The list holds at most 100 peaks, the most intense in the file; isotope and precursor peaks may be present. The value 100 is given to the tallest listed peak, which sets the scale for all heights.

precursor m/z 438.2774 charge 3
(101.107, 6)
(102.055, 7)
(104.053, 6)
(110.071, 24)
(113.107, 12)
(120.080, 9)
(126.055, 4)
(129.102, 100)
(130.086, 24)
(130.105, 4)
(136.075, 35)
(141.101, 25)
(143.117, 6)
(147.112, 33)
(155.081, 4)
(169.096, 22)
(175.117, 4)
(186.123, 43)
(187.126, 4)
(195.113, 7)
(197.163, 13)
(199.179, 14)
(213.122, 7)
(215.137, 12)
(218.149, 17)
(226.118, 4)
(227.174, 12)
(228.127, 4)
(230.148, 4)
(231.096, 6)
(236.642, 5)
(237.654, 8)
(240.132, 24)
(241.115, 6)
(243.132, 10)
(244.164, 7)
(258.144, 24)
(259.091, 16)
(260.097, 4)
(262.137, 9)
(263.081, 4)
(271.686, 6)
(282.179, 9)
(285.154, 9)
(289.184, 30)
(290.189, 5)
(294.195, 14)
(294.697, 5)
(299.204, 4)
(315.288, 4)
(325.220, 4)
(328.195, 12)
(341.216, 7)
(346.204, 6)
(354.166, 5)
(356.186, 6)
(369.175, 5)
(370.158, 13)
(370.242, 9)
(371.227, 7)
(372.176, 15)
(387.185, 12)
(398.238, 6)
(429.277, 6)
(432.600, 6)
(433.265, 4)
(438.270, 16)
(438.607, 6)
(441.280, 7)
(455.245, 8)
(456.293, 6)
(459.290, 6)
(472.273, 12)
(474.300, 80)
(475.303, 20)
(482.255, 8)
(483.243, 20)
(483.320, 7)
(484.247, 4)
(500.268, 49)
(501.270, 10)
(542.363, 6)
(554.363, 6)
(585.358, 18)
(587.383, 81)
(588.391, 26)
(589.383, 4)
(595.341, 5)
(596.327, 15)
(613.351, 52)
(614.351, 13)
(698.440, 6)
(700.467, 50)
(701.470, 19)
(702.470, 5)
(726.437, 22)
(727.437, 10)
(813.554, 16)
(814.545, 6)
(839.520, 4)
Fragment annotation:
- 147.11: y1
- 218.15: y2
- 289.18: y3
- 474.30: y4
- 237.65: y4^2
- 587.38: y5
- 294.20: y5^2
- 700.47: y6
- 813.55: y7
- 258.14: b2
- 387.19: b3
- 500.27: b4
- 613.35: b5
- 726.44: b6
- 839.52: b7
- 129.10: y1-H2O
- 130.09: y1-NH3
- 456.29: y4-H2O
- 240.13: b2-H2O
- 241.12: b2-NH3
- 369.18: b3-H2O
- 370.16: b3-NH3
- 482.26: b4-H2O
- 483.24: b4-NH3
- 595.34: b5-H2O
- 596.33: b5-NH3
- 101.11: a1
- 230.15: a2
- 472.27: a4
- 585.36: a5
- 698.44: a6
- 432.60: parent-NH3^3
- 199.18: internal IL-CO
- 215.14: internal EI-CO
- 227.17: internal IL
- 231.10: internal EE-CO
- 243.13: internal EI
- 259.09: internal EE
- 299.20: internal IK[Carbamidomethyl]
- 328.20: internal K[Carbamidomethyl]AA
- 354.17: internal EEI-H2O
- 370.24: internal IK[Carbamidomethyl]A
- 372.18: internal EEI
- 441.28: internal IK[Carbamidomethyl]AA
- 102.06: E immonium
- 130.11: y1-H2O M+1
- 260.10: internal EE M+1
- 290.19: y3 M+1
- 294.70: y5^2 M+1
- 475.30: y4 M+1
- 484.25: b4-NH3 M+1
- 501.27: b4 M+1
- 588.39: y5 M+1
- 614.35: b5 M+1
- 701.47: y6 M+1
- 702.47: y6 M+2
- 727.44: b6 M+1
First choice: KEEILLIK[Carbamidomethyl]AAK
Conf.: 0.75
Measured neutral mass: 1311.810 Da

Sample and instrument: Species of origin: Homo sapiens. Sample details: strain: HepG2; material: cell lysate; genotype: stable expression of FLAG-tagged CAD; treatment: pull-down with bait FLAG-CAD; extract: anti-FLAG M2 affinity purification, on-bead tryptic digest. The enzyme used for digestion was trypsin. MS2 spectra: HCD, acquired on Q Exactive.